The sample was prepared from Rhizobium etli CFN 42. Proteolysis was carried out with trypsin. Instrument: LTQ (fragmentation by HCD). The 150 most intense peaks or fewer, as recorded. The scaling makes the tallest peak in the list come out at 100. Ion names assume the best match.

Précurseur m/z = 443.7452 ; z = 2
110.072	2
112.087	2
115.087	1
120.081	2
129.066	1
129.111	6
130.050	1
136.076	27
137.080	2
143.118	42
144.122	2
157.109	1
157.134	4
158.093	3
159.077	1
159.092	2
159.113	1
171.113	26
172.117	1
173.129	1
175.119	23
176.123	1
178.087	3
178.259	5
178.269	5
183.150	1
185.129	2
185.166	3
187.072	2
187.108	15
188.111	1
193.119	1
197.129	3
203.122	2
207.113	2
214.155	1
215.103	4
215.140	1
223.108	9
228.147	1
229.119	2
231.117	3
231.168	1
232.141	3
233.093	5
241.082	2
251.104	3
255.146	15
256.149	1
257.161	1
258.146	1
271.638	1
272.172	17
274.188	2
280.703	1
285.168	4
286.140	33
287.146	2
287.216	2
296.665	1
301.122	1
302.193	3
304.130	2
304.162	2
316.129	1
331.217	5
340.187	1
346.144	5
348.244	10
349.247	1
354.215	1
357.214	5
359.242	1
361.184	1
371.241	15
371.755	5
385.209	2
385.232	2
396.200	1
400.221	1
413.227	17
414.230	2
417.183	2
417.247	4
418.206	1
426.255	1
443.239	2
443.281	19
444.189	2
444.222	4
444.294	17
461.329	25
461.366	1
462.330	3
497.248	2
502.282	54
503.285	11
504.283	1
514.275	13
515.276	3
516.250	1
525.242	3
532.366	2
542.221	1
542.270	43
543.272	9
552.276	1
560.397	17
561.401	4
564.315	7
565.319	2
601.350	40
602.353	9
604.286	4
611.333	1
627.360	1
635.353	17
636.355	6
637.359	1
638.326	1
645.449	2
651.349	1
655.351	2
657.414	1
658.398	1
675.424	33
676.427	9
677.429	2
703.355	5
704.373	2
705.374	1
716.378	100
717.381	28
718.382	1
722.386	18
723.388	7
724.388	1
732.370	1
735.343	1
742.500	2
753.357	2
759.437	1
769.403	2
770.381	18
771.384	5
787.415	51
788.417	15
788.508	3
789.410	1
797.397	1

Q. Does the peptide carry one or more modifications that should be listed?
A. No reportable modification.

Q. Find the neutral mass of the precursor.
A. 885.476 Da [(m/z − 1.00728) × 2].

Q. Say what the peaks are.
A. 175.119 [y1 +R]; 272.172 [y2 +P]; 371.241 [y3 +V]; 502.282 [y4 +M]; 601.350 [y5 +V]; 716.378 [y6 +D]; 787.415 [y7 +A]; 171.113 [b2 +VA]; 286.140 [b3 +D]; 385.209 [b4 +V]; 516.250 [b5 +M]; 157.109 [y1-H2O]; 158.093 [y1-NH3]; 255.146 [y2-NH3]; 354.215 [y3-NH3]; 769.403 [y7-H2O]; 143.118 [a2]; 258.146 [a3]; 357.214 [a4]; 159.077 [int. AD-CO]; 187.072 [int. AD]; 187.108 [int. DV-CO]; 197.129 [int. VP]; 203.122 [int. VM-CO]; 215.103 [int. DV]; 231.117 [int. VM]; 346.144 [int. DVM]; 417.183 [int. ADVM]; 112.087 [imm(R-NH3)]; 144.122 [a2 iso1]; 172.117 [b2 iso1]; 176.123 [y1 iso1]; 188.111 [int. DV-CO iso1]; 256.149 [y2-NH3 iso1]; 287.146 [b3 iso1]; 503.285 [y4 iso1]; 504.283 [y4 iso2]; 602.353 [y5 iso1]; 717.381 [y6 iso1]; 718.382 [y6 iso2]; 788.417 [y7 iso1]

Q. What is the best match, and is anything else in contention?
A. VADVMVPR
Assignment confidence: near certain
Probable second peptide in the scan: YSAFIER/2 at m/z 443.23, with 251.104 [b2]; 304.162 [y2]; 417.247 [y3]; 564.315 [y4]; 635.353 [y5]; 722.386 [y6]